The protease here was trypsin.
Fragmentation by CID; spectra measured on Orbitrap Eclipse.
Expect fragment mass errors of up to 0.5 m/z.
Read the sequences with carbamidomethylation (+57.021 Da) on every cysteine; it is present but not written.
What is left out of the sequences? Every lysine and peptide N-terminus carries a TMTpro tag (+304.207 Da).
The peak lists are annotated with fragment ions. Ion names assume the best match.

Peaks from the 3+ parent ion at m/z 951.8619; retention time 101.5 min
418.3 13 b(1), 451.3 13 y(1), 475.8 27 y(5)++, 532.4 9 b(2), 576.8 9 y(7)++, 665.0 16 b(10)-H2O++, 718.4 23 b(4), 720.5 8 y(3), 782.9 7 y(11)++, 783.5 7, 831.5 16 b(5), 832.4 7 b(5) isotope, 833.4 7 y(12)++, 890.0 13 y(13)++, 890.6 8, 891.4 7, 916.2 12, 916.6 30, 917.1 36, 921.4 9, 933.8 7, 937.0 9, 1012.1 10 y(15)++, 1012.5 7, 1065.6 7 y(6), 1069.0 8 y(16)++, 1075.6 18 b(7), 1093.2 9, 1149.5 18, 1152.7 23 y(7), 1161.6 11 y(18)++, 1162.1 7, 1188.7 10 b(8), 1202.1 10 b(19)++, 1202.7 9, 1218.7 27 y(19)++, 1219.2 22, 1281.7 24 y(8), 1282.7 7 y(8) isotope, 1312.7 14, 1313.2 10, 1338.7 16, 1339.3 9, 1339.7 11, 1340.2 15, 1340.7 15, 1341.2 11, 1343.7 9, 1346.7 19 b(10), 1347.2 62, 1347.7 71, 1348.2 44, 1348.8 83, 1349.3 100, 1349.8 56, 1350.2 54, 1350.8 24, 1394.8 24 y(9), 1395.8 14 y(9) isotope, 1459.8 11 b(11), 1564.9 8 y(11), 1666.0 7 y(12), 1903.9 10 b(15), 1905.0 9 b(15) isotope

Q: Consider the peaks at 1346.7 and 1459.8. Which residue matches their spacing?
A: The separation is 113.1, consistent with leucine or isoleucine (L/I) at residue mass 113.1.

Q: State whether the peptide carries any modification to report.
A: No modification to report.

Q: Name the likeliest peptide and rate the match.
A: LNGEIDELTGILESDTELRK
Confidence in the match: 99%

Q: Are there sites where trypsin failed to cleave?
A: The sequence shows 1: after R19.

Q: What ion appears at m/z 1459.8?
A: m/z 1459.8 corresponds to b(11), i.e. the first 11 residues (LNGEIDELTGI), charge 1+.

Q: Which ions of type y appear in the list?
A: y1, y3, y5, y6, y7, y8, y9, y11, y12, y13, y15, y16, y18 and y19.